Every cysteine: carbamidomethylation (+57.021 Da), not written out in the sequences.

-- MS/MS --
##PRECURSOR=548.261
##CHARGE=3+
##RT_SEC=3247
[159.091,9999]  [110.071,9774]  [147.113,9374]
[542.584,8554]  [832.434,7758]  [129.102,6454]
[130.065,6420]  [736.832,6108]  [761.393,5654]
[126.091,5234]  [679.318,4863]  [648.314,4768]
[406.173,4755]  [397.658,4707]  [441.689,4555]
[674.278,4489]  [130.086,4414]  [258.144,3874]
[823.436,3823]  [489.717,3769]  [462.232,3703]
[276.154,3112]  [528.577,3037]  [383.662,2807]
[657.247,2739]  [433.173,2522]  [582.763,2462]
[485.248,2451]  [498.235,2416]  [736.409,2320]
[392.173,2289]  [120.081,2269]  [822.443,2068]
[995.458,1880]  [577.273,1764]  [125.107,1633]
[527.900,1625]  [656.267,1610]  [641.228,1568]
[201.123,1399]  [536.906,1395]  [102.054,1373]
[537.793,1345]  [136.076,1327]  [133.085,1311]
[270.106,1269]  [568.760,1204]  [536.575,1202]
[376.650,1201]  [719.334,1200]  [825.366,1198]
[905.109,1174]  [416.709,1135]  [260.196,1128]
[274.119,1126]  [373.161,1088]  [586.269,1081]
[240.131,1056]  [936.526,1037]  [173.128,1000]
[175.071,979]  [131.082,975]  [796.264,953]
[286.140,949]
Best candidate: (ac)-KDWSDHALWWEK
Match probability: 99%
Formula: C78H103N19O21; Matched intensity: 69%; Protein: Fermitin family homolog 2 (FERMT2, Q96AC1); Location: 56-67; Taxon: Homo sapiens; Observed mass: 1641.761 Da
Annotation:
  102.054 imm E
  110.071 imm H
  129.102 y1-H2O
  130.086 y1-NH3
  147.113 y1
  159.091 imm W
  258.144 a2
  274.119 int WS
  276.154 y2
  286.140 b2
  397.658 b6-NH3++
  406.173 b6++
  433.173 b7-NH3++
  441.689 b7++
  462.232 y3
  485.248 y7++
  489.717 b8-NH3++
  498.235 b8++
  542.584 precursor-NH3+++
  577.273 y9-H2O++
  582.763 b9-NH3++
  586.269 y9++
  648.314 y4
  656.267 b5-H2O
  657.247 b5-NH3
  674.278 b5
  679.318 y10++
  736.832 y11++
  761.393 y5
  832.434 y6
  995.458 b8

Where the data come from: Species: Homo sapiens. Cleavage enzyme: trypsin. Fragmentation = HCD.